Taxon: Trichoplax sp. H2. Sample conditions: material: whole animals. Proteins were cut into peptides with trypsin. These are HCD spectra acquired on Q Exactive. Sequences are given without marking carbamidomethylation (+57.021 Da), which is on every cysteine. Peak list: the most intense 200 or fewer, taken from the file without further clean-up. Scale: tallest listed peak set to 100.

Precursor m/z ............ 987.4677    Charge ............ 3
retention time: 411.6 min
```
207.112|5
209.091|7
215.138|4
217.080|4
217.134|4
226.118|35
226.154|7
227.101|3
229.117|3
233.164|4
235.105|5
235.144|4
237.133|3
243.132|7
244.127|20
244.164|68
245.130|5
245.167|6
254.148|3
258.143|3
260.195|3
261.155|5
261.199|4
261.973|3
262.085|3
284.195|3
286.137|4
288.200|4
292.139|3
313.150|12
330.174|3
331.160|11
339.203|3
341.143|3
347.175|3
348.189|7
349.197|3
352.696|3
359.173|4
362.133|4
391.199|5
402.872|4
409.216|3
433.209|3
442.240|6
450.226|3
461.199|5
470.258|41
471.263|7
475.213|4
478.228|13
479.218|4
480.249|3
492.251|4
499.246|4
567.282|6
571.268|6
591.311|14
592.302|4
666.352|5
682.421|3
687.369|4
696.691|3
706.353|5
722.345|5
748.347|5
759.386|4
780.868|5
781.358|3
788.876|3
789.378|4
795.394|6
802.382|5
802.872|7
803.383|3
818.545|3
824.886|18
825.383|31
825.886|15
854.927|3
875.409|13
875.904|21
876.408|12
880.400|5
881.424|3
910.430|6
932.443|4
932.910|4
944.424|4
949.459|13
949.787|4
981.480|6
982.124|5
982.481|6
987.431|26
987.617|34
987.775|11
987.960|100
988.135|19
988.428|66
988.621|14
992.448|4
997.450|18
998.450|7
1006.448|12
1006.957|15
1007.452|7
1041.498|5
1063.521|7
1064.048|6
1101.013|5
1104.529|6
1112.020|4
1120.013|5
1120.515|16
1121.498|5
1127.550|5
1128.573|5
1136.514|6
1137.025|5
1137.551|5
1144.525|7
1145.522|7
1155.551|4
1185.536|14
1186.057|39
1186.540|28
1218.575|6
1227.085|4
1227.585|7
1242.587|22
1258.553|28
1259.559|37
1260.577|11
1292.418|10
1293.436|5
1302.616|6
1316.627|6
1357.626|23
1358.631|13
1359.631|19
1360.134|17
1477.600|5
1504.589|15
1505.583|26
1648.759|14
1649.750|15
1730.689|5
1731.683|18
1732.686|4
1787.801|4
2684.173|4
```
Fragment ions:
409.216  y3
480.249  y4
567.282  y5
666.352  y6
795.394  y7
910.430  y8
997.450  y9
1144.525  y10
1258.553  y11
1357.626  y12
1648.759  y15
824.886  y15(2+)
875.409  y16(2+)
932.910  y17(2+)
1006.448  y18(2+)
1120.013  y20(2+)
1185.536  y21(2+)
244.127  b2
331.160  b3
478.228  b4
591.311  b5
722.345  b6
949.459  b8
802.382  b14(2+)
226.118  b2-H2O
227.101  b2-NH3
313.150  b3-H2O
461.199  b4-NH3
932.443  b8-NH3
258.143  internal-VSA
292.139  internal-PGH
348.189  internal-SFI
359.173  internal-IMN
245.130  b2 13C
825.383  y15(2+) 13C
825.886  y15(2+) 13C2
875.904  y16(2+) 13C
876.408  y16(2+) 13C2
998.450  y9 13C
1006.957  y18(2+) 13C
1007.452  y18(2+) 13C2
1145.522  y10 13C
1259.559  y11 13C
1358.631  y12 13C
1359.631  y12 13C2
1649.750  y15 13C
Suggested sequence: DKSFIMNIFDTPGHVNFSDEVSAAYR
Reliability: 99%
PTMs: none
Calculated mass: 2959.3811 Da
Backbone bonds with an ion: 19 of 25
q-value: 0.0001
Precursor neutral mass: 2959.381 Da
Residues whose order the peaks leave open: D1-K2, N7-I8, P12-H14, A24-R26